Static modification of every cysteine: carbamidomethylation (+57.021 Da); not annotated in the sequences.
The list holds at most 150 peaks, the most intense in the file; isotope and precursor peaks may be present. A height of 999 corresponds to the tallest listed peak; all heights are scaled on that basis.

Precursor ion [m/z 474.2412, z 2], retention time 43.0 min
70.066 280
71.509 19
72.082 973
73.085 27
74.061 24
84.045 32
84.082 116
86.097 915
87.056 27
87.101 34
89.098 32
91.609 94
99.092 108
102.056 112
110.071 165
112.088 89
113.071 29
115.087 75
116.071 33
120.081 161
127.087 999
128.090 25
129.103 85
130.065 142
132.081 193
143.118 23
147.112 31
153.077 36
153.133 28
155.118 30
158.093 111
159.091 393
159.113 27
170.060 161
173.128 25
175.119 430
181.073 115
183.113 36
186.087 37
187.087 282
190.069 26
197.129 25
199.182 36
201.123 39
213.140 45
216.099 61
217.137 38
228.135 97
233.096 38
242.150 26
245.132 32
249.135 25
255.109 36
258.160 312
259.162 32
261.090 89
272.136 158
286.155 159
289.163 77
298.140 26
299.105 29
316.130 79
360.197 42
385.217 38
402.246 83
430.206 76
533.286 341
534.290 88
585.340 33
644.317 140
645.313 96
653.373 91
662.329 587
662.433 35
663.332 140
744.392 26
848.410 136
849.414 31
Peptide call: VWEMLNR
Conf.: confident
Modified residues: none; Elemental formula: C42H66N12O11S; Theoretical neutral mass: 946.4695 Da; Precursor mass error: -1.7 ppm; Intensity explained: 58%; Cleavages seen: 6 of 6; Organism: Homo sapiens; Observed mass: 946.468 Da
Ions assigned:
mz,ion
72.082,immonium V
73.085,immonium V M+1
84.045,immonium E-H2O
86.097,immonium L/I
87.056,immonium N
87.101,immonium L/I M+1
102.056,immonium E
112.088,immonium R-NH3
158.093,y1-NH3
159.091,immonium W
175.119,y1
217.137,int(ML-CO)
228.135,int(LN)
233.096,int(EM-CO)
245.132,int(ML)
258.160,a2
259.162,a2 M+1
261.090,int(EM)
272.136,y2-NH3
286.155,b2
289.163,y2
316.130,int(WE)
385.217,y3-NH3
402.246,y3
533.286,y4
534.290,y4 M+1
644.317,y5-H2O
662.329,y5
663.332,y5 M+1
848.410,y6
849.414,y6 M+1

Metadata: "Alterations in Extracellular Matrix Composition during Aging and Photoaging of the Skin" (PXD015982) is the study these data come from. Taxonomy: Homo sapiens. Experimental condition: material: skin, inner arm (sun-protected). For digestion, trypsin was used. Instrument for these spectra: LTQ Orbitrap Velos.